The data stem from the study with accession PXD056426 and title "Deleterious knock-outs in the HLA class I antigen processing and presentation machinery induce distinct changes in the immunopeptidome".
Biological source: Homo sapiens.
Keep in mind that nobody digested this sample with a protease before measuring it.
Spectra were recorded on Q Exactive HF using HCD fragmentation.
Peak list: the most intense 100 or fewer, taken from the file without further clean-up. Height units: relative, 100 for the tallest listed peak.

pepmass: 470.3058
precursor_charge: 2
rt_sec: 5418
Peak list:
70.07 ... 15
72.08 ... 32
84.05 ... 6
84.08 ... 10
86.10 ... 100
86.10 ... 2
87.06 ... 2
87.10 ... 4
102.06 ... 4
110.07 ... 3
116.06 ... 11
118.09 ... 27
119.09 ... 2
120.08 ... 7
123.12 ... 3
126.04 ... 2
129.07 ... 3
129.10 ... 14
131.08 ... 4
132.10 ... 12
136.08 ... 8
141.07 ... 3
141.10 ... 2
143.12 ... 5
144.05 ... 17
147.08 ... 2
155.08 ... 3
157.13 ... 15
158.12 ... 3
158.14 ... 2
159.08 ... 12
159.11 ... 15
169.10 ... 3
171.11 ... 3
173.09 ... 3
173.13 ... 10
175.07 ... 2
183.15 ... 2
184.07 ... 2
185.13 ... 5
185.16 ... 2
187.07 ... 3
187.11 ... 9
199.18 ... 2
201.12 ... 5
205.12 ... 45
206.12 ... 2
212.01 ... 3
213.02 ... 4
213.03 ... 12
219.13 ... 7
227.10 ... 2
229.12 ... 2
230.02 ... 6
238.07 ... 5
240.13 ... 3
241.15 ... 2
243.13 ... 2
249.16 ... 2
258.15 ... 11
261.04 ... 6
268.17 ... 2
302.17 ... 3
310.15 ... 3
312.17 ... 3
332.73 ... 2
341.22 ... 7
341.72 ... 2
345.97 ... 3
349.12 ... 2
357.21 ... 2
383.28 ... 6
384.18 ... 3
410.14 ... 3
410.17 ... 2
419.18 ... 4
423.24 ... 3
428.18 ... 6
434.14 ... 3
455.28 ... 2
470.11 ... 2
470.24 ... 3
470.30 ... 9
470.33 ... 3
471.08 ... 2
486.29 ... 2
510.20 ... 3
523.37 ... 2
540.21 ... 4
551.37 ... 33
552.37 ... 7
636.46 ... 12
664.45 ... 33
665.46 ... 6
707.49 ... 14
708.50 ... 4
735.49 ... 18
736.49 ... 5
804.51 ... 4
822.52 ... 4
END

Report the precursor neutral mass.
938.597 Da. Working: subtract the proton mass 1.00728 from the m/z, then multiply by 2.

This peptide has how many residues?
The peptide is 9 residues long.

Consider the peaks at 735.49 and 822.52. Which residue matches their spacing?
Taking the difference yields 87.03, in agreement with serine (S), residue mass 87.03.

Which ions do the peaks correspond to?
70.07 -> Imm-P, 72.08 -> Imm-V, 86.10 -> Imm-L/I, 87.10 -> Imm-L/I iso1, 118.09 -> y1, 119.09 -> y1 iso1, 131.08 -> int(AS-28), 141.07 -> int(AS-18), 141.10 -> int(PA-28), 157.13 -> int(AL-28), 158.14 -> int(AL-28) iso1, 159.08 -> int(AS), 169.10 -> int(PA), 185.13 -> int(AL), 187.11 -> y2-18, 205.12 -> y2, 206.12 -> y2 iso1, 258.15 -> y3-18, 332.73 -> b6(2+), 383.28 -> b3, 523.37 -> a5, 551.37 -> b5, 552.37 -> b5 iso1, 636.46 -> a6, 664.45 -> b6, 665.46 -> b6 iso1, 707.49 -> a7, 708.50 -> a7 iso1, 735.49 -> b7, 736.49 -> b7 iso1, 804.51 -> b8-18, 822.52 -> b8

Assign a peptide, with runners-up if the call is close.
* RLLPALASV	0.99

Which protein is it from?
Aminoacylase-1 (ACY1, Q03154), residues 393 to 401.